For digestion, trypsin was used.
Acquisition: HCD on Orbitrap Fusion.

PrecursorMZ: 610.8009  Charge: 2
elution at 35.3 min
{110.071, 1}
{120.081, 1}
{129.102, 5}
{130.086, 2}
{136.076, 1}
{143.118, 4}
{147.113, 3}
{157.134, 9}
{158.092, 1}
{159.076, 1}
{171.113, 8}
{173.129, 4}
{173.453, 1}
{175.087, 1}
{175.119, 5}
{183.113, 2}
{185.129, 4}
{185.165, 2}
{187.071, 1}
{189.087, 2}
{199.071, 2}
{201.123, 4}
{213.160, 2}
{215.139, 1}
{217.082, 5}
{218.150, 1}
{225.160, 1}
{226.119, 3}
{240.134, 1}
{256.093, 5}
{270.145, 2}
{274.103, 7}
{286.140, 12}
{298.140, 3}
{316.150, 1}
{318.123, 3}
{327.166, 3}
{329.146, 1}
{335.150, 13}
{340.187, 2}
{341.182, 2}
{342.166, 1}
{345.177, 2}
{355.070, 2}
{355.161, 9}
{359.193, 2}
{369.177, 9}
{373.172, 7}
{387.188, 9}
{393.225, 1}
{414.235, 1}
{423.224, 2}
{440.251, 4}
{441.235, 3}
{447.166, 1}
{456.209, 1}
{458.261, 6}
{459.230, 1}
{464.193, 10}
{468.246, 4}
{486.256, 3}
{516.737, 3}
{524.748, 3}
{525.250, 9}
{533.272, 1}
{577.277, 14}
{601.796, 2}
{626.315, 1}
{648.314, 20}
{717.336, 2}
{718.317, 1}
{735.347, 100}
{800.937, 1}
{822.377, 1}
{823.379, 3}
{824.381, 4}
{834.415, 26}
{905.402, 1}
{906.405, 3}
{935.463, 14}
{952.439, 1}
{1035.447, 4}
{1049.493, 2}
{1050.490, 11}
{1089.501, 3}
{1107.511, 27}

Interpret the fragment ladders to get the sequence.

Precursor record: m/z 610.8009 | charge 2+ | neutral mass 1219.587 Da.

Beginning at water plus a proton (19.018), read the y ions from the C-terminus:
y1 175.119: +156.101 = R
y2 335.150: +160.031 = C(+57.02)
y3 464.193: +129.043 = E
y4 577.277: +113.084 = L/I
y5 648.314: +71.037 = A
y6 735.347: +87.033 = S
y7 834.415: +99.068 = V
y8 935.463: +101.048 = T
y9 1050.490: +115.027 = D
y10 1107.511: +57.021 = G
Spacing between the final y ion and MH+: 113.08 = L/I

b series from the N-terminal end, starting value H+ (1.007):
b2 171.113: +170.106 = a gap (could be A + V, or G + L/I, in either order)
b3 286.140: +115.027 = D
b4 387.188: +101.048 = T
b5 486.256: +99.068 = V

Matched to IGDTVSAIEC(cam)R, 1219.587 Da calc. The ladders do not distinguish L from I.

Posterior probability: 99%
Labelled peaks:
175.119  y1
335.150  y2
464.193  y3
577.277  y4
648.314  y5
735.347  y6
834.415  y7
935.463  y8
1050.490  y9
1107.511  y10
171.113  b2
286.140  b3
387.188  b4
486.256  b5
158.092  y1-17
318.123  y2-17
447.166  y3-17
316.150  y5-17(2+)
717.336  y6-18
718.317  y6-17
459.230  y8-18(2+)
1089.501  y10-18
369.177  b4-18
468.246  b5-18
626.315  b7-18
143.118  a2
359.193  a4
458.261  a5
601.796  prec-18(2+)
157.134  internal-AI-28
159.076  internal-SA
173.129  internal-TV-28
183.113  internal-TV-18
185.129  internal-AI
189.087  internal-DT-28
199.071  internal-DT-18
201.123  internal-TV
217.082  internal-DT
256.093  internal-GDT-18
274.103  internal-GDT
373.172  internal-GDTV